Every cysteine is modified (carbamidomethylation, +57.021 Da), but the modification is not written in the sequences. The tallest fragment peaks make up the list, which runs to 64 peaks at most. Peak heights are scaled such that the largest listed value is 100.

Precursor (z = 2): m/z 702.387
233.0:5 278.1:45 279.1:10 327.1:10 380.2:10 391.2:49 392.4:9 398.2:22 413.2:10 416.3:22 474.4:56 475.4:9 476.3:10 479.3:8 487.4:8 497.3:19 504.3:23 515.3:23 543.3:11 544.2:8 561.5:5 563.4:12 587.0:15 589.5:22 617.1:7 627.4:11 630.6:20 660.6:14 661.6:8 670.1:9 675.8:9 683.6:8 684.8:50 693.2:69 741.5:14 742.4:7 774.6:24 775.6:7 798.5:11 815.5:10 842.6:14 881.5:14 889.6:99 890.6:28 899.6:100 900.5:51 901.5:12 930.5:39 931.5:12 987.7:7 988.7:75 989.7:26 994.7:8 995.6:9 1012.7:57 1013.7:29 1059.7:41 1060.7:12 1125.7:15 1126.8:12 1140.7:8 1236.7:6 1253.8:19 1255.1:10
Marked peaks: y4 at 474.4, y5 +D at 589.5, y6 +A at 660.6, y7 +N at 774.6, y8 +D at 889.6, y9 +V at 988.7, y10 +A at 1059.7, y11^2 +L at 587.0, b5 at 416.3, b6 +V at 515.3, b9 +DNA at 815.5, b10 +D at 930.5, b12 +PI at 1140.7, b13 +L at 1253.8, b5-H2O at 398.2, b6-H2O at 497.3, b9-NH3 at 798.5, b13-NH3 at 1236.7, a6 at 487.4, y12^2 or b7 at 630.6, prec-H2O^2 at 693.2, y4 isotope at 475.4, y6 isotope at 661.6, y7 isotope at 775.6, y8 isotope at 890.6, b10 isotope at 931.5, y9 isotope at 989.7, y10 isotope at 1060.7
Candidate: SGSLAVDNADPILK[Label:2H(4)]
Confidence in the match: 0.99
Modifications: a SILAC label on K14
Formula: C60H98[2H]4N16O22
Intensity explained: 52%
Bonds covered: 10 of 13
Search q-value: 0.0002
Protein: Glycogen debranching enzyme (AGL, P35573)
Position in protein: 876-889
Neutral mass: 1402.759 Da

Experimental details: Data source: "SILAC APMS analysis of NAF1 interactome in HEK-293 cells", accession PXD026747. Sample source (organism): Homo sapiens. Experimental condition: strain: Flp-In T-REx 293; material: cells; time: 3 h induction. The peptides come from proteins digested with trypsin. MS instrument: LTQ Orbitrap Elite. Low-resolution MS/MS; allow 0.5 m/z on fragment masses.